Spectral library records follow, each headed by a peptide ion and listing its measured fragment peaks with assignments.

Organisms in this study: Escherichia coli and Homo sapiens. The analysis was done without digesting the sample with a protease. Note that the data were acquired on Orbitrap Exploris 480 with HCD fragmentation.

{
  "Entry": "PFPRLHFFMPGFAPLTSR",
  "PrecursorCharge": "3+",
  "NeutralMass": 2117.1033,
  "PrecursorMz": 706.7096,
  "data": [[110.071, 59, "immonium H"], [120.081, 466, "immonium F"], [129.102, 209], [134.993, 38], [136.076, 77], [155.082, 105, "PG internal"], [159.092, 51], [166.086, 30], [173.128, 32], [175.119, 33, "y1"], [183.149, 31], [186.123, 28], [217.134, 235, "a2"], [245.129, 120, "b2"], [267.149, 58, "FF-CO internal"], [287.172, 34, "y5²⁺"], [295.144, 37, "FF internal"], [302.150, 94, "PGF internal"], [345.194, 34], [360.719, 63], [373.188, 68, "PGFA internal"], [374.716, 147, "b6²⁺"], [434.253, 132], [448.251, 382, "b7²⁺"], [473.262, 183, "y9²⁺"], [507.788, 155], [521.785, 326, "b8²⁺"], [549.311, 32], [556.310, 35, "y5-NH3"], [573.336, 368, "y5"], [587.305, 81, "b9²⁺"], [644.374, 164, "y6"], [649.273, 27], [651.373, 43, "PRLHF internal"], [743.416, 27], [748.426, 176, "b6"], [762.362, 40], [770.446, 37], [771.435, 27], [791.442, 124, "y7"], [798.444, 83, "PRLHFF internal"], [848.464, 264, "y8"], [857.462, 50], [863.472, 59], [867.500, 27, "a7"], [877.384, 52], [882.506, 27], [895.493, 78, "b7"], [901.488, 51], [928.499, 45], [929.492, 85], [937.499, 211, "y16²⁺"], [945.516, 999, "y9"], [976.456, 60], [1011.538, 45], [1014.571, 55, "a8"], [1025.553, 34], [1042.563, 108, "b8"], [1065.513, 27], [1076.554, 142, "y10"], [1145.608, 143, "a9"], [1162.563, 33], [1173.603, 218, "b9"], [1223.626, 56, "y11"]]
}
Posterior probability: 99%

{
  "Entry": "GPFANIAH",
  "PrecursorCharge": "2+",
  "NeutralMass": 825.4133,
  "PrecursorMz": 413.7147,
  "data": [[110.071, 238, "immonium H"], [115.086, 18], [116.071, 29], [120.081, 354, "immonium F"], [127.087, 288, "a2"], [129.102, 285], [136.076, 194], [143.118, 37], [155.082, 234, "b2"], [156.077, 278, "y1"], [157.134, 34], [159.113, 33], [171.112, 18], [173.128, 17], [175.119, 28], [183.149, 700], [185.165, 18], [186.088, 34], [186.123, 17], [187.107, 18], [199.181, 41], [200.140, 19], [203.139, 229], [209.102, 18, "y2-H2O"], [211.144, 999], [217.133, 38], [227.114, 168, "y2"], [227.175, 103], [235.144, 53], [244.140, 21], [263.141, 21, "y5²⁺"], [299.172, 44, "ANI internal"], [302.150, 36, "b3"], [316.222, 51], [324.229, 218], [333.155, 46, "FAN internal"], [340.202, 29, "y3"], [344.732, 32], [345.189, 23], [370.212, 18], [373.184, 52, "b4"], [385.200, 29, "y7²⁺"], [418.245, 28], [437.768, 25], [446.245, 25], [454.239, 54, "y4"], [489.318, 34], [525.279, 140, "y5"], [526.274, 29], [530.305, 32], [530.646, 27], [543.288, 35], [553.320, 18], [568.008, 25], [568.335, 30], [568.675, 18], [570.308, 20], [572.329, 20], [580.327, 18], [652.380, 87], [672.346, 153, "y6"], [693.887, 18], [765.461, 38], [836.503, 41]]
}
Posterior probability: 99%